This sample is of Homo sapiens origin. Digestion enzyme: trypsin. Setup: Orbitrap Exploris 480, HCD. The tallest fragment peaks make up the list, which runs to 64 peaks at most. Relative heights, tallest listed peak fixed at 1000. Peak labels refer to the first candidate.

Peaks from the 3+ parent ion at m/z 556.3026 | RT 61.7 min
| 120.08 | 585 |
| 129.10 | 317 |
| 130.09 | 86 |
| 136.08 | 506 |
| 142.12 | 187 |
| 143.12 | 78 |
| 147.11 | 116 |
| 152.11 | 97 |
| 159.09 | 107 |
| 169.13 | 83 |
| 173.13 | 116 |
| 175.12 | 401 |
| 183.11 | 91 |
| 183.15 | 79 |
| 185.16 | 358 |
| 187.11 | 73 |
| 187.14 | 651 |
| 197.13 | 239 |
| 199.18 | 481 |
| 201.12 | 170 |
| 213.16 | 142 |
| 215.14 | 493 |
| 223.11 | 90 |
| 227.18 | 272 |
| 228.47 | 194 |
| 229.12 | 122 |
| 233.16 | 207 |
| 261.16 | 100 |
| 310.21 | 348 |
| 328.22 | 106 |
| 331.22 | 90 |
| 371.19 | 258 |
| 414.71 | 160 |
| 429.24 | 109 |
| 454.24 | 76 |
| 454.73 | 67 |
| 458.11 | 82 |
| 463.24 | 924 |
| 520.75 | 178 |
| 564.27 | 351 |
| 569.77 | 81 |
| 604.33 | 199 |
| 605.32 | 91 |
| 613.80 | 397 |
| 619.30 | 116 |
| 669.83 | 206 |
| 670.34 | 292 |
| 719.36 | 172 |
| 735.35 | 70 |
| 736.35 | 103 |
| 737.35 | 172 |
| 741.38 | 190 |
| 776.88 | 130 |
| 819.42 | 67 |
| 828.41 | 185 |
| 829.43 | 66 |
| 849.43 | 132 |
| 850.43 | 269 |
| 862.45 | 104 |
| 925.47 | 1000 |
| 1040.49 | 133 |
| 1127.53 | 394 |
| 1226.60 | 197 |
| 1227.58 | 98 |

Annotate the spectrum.
925.47,y8+
463.24,y8++
187.14,a2+
215.14,b2+
199.18,int II-CO
175.12,y1+
613.80,y11++
1127.53,y10+
185.16,int IV-CO
564.27,y10++
310.21,b3-H2O+
670.34,y12++
227.18,int II
371.19,y6++
197.13,b2-H2O+
604.33,y5+
1226.60,y11+
741.38,y6+
828.41,y7+
520.75,y9++
414.71,y7++
213.16,int IV
1040.49,y9+
328.22,b3+
187.11,int VS

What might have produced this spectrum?
LTIIVSDPSHCNVLR (99%)

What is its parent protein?
Ribonuclease P protein subunit p30 (RPP30, P78346), residues 77 to 91.